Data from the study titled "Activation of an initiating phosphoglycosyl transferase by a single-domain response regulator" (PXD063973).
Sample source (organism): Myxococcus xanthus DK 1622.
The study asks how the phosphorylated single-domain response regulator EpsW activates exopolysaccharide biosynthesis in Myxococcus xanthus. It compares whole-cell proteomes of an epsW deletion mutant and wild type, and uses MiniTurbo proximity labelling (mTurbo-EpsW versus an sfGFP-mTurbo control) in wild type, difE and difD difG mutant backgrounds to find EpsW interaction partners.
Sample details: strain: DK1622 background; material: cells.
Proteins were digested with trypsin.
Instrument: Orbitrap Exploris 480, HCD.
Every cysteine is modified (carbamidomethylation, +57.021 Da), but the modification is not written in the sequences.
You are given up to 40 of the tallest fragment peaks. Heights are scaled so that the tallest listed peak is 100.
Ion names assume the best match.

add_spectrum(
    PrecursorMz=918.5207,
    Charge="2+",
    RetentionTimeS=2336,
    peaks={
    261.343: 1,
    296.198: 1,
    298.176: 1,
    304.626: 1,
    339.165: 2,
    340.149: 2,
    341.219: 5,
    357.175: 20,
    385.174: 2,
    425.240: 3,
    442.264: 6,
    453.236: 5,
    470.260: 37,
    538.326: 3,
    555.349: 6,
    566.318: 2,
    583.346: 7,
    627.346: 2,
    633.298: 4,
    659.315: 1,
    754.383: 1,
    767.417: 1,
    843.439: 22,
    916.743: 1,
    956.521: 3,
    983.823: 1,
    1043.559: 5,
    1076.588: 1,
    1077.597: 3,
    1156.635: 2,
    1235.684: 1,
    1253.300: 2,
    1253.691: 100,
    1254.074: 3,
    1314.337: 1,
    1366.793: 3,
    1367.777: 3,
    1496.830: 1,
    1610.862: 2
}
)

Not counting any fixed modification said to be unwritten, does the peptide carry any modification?
No, there is none to report.

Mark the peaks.
298.176 = internal PLS, 339.165 = internal LNE-H2O, 341.219 = b3, 357.175 = internal LNE, 442.264 = a4, 453.236 = b4-NH3, 470.260 = b4, 555.349 = a5, 566.318 = b5-NH3, 583.346 = b5, 627.346 = y11^2, 633.298 = y5, 843.439 = y7, 956.521 = y8, 1043.559 = y9, 1156.635 = y10, 1235.684 = y11-H2O, 1253.691 = y11, 1366.793 = y12

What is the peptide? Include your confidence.
  ILNEIPLSIPLPETMR | 0.99

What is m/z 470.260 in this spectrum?
The ion b4 accounts for m/z 470.260: the first 4 residues (ILNE), charge 1+.